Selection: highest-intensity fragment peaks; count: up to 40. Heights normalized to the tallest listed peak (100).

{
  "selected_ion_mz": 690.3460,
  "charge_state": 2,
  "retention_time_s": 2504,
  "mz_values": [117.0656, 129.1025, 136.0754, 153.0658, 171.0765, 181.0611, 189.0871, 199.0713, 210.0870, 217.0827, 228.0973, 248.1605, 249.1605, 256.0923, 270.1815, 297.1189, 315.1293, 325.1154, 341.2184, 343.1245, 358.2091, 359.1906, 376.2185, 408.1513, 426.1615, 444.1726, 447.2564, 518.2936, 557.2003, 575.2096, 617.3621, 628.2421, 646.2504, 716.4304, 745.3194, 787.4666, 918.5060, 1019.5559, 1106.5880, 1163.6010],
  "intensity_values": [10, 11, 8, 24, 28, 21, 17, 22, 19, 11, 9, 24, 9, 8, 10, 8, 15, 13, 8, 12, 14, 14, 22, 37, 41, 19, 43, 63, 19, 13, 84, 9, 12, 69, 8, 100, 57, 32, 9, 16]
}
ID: ESGSTMAVVAAQTK
Confidence: secure
Other contenders: nothing close
Modified residues: none
Chemical formula: C56H98N16O22S
Theoretical neutral mass: 1378.6762 Da
Bond coverage: 11 of 13
Taxon: Solanum lycopersicum
Observed mass: 1378.677 Da
Annotation: {"y1-H2O": 129.10, "a2": 189.09, "b2-H2O": 199.07, "b2": 217.08, "y2": 248.16, "b3-H2O": 256.09, "internal AVV": 270.18, "internal AVVA": 341.22, "b4-H2O": 343.12, "y3-H2O": 358.21, "y3-NH3": 359.19, "y3": 376.22, "b5-H2O": 444.17, "y4": 447.26, "y5": 518.29, "b6-H2O": 575.21, "y6": 617.36, "b7-H2O": 646.25, "y7": 716.43, "b8-H2O": 745.32, "y8": 787.47, "y9": 918.51, "y10": 1019.56, "y11": 1106.59, "y12": 1163.60}

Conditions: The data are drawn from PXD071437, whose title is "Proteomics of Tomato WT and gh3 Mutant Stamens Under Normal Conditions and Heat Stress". The sample comes from Solanum lycopersicum. The sample: strain: Micro-Tom; material: stamens from 10 mm floral buds. Digestion: trypsin. Run on Q Exactive.